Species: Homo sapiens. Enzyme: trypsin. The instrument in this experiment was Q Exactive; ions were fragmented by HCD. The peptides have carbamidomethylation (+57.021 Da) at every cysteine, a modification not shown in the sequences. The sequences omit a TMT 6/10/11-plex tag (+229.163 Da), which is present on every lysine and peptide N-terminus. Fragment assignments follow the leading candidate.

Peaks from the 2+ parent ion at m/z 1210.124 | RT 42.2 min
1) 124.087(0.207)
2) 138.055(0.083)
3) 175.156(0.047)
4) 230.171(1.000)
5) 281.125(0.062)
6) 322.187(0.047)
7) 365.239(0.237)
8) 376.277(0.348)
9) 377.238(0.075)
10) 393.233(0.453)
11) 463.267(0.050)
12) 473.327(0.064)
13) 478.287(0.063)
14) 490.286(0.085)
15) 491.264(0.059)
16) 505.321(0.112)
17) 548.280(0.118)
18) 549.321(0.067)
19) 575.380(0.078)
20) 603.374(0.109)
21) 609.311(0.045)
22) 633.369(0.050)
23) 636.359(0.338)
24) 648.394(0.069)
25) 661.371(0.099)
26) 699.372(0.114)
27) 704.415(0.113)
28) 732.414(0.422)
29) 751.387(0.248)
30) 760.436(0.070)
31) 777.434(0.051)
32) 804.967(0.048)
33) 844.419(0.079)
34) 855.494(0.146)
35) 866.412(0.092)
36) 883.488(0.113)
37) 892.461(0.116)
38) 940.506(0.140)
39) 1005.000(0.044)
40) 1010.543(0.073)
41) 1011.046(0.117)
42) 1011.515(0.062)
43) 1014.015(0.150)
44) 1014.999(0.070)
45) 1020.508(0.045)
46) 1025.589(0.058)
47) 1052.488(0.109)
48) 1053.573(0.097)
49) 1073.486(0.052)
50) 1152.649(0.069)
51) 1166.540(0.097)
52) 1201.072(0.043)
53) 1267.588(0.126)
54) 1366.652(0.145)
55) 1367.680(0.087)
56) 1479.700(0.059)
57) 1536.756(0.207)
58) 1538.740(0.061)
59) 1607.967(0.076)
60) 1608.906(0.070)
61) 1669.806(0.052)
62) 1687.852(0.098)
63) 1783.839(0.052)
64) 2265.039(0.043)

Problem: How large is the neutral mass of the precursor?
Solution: Computed: 2418.233 Da. Method: (m/z − 1.00728) × 2.

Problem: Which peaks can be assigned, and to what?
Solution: 376.277 y1 +K, 505.321 y2 +E, 636.359 y3 +M, 751.387 y4 +D, 866.412 y5 +D, 1052.488 y6 +W, 1166.540 y7 +N, 1267.588 y8 +T, 1687.852 y12, 844.419 y12²⁺, 1014.015 y15²⁺ +PIE, 393.233 b1 +Y, 490.286 b2 +P, 603.374 b3 +I, 732.414 b4 +E, 1152.649 b8, 777.434 b11²⁺ +TNW, 892.461 b13²⁺ +DD, 1669.806 y12-H2O, 1005.000 y15-H2O²⁺, 365.239 a1, 575.380 a3, 704.415 a4, 230.171 intact tag

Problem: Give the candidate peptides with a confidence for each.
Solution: YPIEHGIITNWDDMEK
Confidence in the match: 99%

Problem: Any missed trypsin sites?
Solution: No site was missed.

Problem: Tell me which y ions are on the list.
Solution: y1, y2, y3, y4, y5, y6, y7, y8, y12 and y15.

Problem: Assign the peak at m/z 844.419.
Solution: For m/z 844.419, the assignment is y12²⁺: the last 12 residues (HGIITNWDDMEK), charge 2+.